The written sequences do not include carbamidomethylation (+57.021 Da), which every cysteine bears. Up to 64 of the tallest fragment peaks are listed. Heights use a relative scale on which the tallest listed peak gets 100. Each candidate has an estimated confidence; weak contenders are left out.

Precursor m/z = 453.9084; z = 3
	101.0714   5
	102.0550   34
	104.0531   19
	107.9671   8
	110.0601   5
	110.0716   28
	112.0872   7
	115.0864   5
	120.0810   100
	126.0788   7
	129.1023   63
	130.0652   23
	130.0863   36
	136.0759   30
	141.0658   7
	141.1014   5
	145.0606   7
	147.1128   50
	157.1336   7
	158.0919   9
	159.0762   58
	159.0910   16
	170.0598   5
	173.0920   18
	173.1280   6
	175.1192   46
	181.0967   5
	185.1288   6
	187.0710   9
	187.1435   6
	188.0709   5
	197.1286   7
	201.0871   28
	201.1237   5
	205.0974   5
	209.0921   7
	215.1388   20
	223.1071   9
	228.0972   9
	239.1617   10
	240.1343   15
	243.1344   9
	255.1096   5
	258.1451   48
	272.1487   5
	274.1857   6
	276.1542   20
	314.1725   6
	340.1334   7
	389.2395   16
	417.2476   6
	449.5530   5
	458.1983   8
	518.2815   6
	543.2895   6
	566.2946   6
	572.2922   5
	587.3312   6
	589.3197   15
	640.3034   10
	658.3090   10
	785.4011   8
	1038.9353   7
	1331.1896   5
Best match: DADRLSLAEIEK - confident
Modified residues: none | Calculated monoisotopic mass: 1358.7042 Da | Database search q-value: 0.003 | Residues the ladder does not order: D1-A2, D3-R4, L5-S6
Assignments: {"102.0550": "immonium E", "112.0872": "immonium R-NH3", "129.1023": "y1-H2O", "130.0863": "y1-NH3", "147.1128": "y1", "159.0762": "a2", "187.0710": "b2", "258.1451": "y2-H2O", "276.1542": "y2", "314.1725": "int LAE", "389.2395": "y3", "458.1983": "b4", "518.2815": "y4", "572.2922": "y5-NH3", "587.3312": "y10²⁺", "589.3197": "y5", "640.3034": "b6-H2O", "658.3090": "b6"}

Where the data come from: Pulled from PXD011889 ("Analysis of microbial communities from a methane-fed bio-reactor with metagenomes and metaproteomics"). The sample: organism: bioreactor microbial community (Methylocystis, Pseudoxanthomonas, Meiothermus); treatment: methane with selenate as electron acceptor. Cleaved with trypsin. Fragmentation was carried out by HCD, with Q Exactive Plus as the instrument.